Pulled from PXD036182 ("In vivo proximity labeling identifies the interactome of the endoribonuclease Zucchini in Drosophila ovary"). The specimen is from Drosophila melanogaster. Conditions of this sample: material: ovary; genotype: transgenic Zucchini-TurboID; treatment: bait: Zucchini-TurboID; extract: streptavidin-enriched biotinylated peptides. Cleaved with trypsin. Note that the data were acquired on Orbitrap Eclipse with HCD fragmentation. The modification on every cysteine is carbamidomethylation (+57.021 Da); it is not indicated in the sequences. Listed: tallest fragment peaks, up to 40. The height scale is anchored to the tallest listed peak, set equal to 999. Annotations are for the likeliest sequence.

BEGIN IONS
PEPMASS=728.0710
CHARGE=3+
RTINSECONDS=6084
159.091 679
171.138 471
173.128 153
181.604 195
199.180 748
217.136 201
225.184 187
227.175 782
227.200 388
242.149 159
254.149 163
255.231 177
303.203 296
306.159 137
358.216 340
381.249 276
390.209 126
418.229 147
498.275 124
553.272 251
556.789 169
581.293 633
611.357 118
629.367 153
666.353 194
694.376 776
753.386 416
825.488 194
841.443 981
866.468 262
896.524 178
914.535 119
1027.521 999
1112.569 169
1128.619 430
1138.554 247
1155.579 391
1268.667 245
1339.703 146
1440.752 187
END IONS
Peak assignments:
imm(W)	159.091
a2	199.180
b2	227.175
internal-LQ	242.149
y3	303.203
b3	358.216
y4	418.229
y5	581.293
b6-H2O	611.357
b6	629.367
y6	694.376
b8-H2O	825.488
y7	841.443
b9-H2O	896.524
b9	914.535
y8	1027.521
y9-NH3	1138.554
y9	1155.579
y10	1268.667
y11	1339.703
y12	1440.752
Call: IIMIGTLTALQWFIYDGVK, almost certain, 99%
Calculated monoisotopic mass: 2181.1908 Da
Bond coverage: 13 of 18
From protein: Phosphate carrier protein, mitochondrial (Mpcp2, Q9XZE4)
Location: 316-334
Measured neutral mass: 2181.191 Da
Order not fixed by the main ion series: I4-T6, G17-K19